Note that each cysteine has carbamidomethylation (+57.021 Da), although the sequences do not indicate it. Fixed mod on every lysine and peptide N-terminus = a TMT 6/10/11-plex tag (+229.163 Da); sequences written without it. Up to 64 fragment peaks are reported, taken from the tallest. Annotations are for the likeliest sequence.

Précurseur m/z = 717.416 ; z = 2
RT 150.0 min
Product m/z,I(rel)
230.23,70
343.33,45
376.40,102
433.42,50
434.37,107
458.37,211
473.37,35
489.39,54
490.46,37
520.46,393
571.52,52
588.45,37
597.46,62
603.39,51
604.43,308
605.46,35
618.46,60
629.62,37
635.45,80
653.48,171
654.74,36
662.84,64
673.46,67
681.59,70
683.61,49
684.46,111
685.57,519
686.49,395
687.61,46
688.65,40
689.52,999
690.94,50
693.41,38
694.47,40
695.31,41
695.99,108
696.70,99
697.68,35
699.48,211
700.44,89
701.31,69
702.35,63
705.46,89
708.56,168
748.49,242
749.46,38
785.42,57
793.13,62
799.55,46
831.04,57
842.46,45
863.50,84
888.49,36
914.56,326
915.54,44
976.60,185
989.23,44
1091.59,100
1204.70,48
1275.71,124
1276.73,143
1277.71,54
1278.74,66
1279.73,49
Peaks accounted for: 376.40 y_1+; 433.42 y_2+; 520.46 y_3+; 635.45 y_4+; 748.49 y_5+; 863.50 y_6+; 976.60 y_7+; 1091.59 y_8+; 343.33 b_1+; 458.37 b_2+; 571.52 b_3+; 799.55 b_5+; 914.56 b_6+; 618.46 y_4-NH3+; 708.56 prec-H2O++; 749.46 y_5+ iso1; 915.54 b_6+ iso1
Peptide call: LDLDLDSGK
Confidence: 99%
PTMs: only the fixed ones
Monoisotopic mass: 1432.8179 Da
Intensity explained: 30%
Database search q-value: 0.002
Neutral mass: 1432.817 Da
Cleavage: one end was not made by the enzyme
Residues whose order the peaks leave open: none

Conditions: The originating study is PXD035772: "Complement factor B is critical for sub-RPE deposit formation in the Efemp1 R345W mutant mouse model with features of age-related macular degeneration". Sample: Mus musculus. Enzyme: trypsin. MS2 spectra: CID, acquired on Orbitrap Fusion Lumos. MS2 resolution: low (0.5 m/z tolerance).